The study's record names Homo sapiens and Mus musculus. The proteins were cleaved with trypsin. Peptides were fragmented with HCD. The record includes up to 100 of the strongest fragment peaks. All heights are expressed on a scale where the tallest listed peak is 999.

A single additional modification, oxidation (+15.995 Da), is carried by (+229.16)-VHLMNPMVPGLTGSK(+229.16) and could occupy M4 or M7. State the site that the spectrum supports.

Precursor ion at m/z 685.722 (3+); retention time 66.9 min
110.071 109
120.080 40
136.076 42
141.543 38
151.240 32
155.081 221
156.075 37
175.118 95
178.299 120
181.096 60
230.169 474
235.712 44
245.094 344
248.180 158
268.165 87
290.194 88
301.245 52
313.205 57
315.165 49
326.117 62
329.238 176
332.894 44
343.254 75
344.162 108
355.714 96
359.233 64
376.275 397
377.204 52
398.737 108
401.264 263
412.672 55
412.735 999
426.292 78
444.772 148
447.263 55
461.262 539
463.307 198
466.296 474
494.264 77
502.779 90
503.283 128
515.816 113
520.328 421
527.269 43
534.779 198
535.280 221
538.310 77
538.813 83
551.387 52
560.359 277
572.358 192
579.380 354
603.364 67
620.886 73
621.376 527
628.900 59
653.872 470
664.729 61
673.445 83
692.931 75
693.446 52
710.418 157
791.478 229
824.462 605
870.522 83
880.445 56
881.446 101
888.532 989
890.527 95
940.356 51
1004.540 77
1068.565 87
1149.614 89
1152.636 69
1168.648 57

It is on M7, making the peptide (+229.16)-VHLMNPM(+15.99)VPGLTGSK(+229.16). The evidence from b5(2+) at 412.735, b6(2+) at 461.262 and b5 at 824.462 fits M7 and not M4.

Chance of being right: 99%
Marked peaks: {"H immonium": 110.071, "internal-PG": 155.081, "tag ion": 230.169, "internal-PM(+15.99)": 245.094, "internal-PGL": 268.165, "b3(2+)": 290.194, "a1": 301.245, "b1": 329.238, "internal-PM(+15.99)V": 344.162, "b4(2+)": 355.714, "y1": 376.275, "b5(2+)": 412.735, "y7(2+)": 444.772, "b6(2+)": 461.262, "y2": 463.307, "b2": 466.296, "y3": 520.328, "b7(2+)": 534.779, "b7(2+) isotope": 535.280, "a3": 551.387, "b3": 579.380, "y4-H2O": 603.364, "y4": 621.376, "b4": 710.418, "y6": 791.478, "b5": 824.462, "y7-H2O": 870.522, "y7": 888.532, "b8-H2O": 1149.614}